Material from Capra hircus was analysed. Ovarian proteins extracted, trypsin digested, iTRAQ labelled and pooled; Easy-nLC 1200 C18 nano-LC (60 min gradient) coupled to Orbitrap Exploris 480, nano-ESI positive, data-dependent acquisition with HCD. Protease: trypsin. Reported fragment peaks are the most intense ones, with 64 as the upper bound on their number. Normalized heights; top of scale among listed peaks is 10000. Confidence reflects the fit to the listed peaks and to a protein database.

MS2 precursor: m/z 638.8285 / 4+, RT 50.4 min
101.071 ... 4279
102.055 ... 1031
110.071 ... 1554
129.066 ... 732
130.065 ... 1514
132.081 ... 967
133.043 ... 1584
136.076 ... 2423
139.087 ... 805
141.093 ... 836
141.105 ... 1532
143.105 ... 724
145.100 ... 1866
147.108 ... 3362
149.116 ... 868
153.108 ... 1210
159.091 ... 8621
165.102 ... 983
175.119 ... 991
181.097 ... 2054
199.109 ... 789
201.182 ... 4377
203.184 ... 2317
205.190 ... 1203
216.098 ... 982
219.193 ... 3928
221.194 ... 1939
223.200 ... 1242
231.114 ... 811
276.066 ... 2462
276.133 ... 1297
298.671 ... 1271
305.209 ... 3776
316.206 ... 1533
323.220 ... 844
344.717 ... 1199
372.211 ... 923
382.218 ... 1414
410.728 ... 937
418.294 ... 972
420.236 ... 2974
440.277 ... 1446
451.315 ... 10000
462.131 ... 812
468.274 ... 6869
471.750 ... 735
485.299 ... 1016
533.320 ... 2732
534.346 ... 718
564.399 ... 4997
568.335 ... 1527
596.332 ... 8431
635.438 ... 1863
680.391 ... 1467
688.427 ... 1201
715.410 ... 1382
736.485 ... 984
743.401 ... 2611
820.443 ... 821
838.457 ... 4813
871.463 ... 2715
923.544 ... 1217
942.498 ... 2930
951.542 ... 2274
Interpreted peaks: 451.315 [y1 +K(itraq8)], 564.399 [y2 +L], 635.438 [y3 +A], 736.485 [y4 +T], 468.274 [b1 +(itraq8)-Y], 596.332 [b2 +Q], 743.401 [b3 +F], 871.463 [b4 +Q], 942.498 [b5 +A], 440.277 [a1], 568.335 [a2], 715.410 [a3], 216.098 [internal NT], 276.066 [internal C(cam)D], 276.133 [internal QF], 462.131 [internal GEC(cam)D], 101.071 [imm. Q], 102.055 [imm. E], 133.043 [imm. C(cam)], 136.076 [imm. Y], 159.091 [imm. W]
Call: (itraq8)-YQFQAWGEC(cam)DLNTALK(itraq8)
Assignment confidence: almost certain
Precursor mass error: -5.5 ppm
Bonds covered: 9 of 15
Neutral mass: 2551.285 Da
Order not shown by the fragments: W6-N12